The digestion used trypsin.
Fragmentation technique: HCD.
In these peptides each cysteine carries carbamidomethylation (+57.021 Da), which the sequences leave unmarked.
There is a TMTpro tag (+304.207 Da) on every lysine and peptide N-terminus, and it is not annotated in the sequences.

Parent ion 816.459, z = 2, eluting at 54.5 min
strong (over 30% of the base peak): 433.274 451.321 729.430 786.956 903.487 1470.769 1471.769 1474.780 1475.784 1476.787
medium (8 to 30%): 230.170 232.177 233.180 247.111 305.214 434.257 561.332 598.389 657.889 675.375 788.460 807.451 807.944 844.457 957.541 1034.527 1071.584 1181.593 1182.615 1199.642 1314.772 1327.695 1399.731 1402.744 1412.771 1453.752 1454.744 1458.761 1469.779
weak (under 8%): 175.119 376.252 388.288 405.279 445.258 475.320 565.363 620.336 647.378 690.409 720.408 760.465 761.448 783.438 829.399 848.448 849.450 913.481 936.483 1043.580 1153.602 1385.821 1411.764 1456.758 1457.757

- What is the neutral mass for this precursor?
  It is 1630.903 Da, since (m/z − 1.00728) × 2 gives that value.

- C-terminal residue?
  Lysine, K.

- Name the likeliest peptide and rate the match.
  QQNLDMFK [0.99]

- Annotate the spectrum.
  - y1, 451.321
- y2, 598.389
- y3, 729.430
- y4, 844.457
- y5, 957.541
- y6, 1071.584
- y7, 1199.642
- b1, 433.274
- b2, 561.332
- b3, 675.375
- b4, 788.460
- b5, 903.487
- b6, 1034.527
- b7, 1181.593
- y7-NH3, 1182.615
- a1, 405.279
- a3, 647.378
- a4, 760.465
- a7, 1153.602
- prec-H2O(2+), 807.451
- prec-NH3(2+), 807.944
- intact tag, 305.214

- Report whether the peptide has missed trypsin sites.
  Zero missed sites.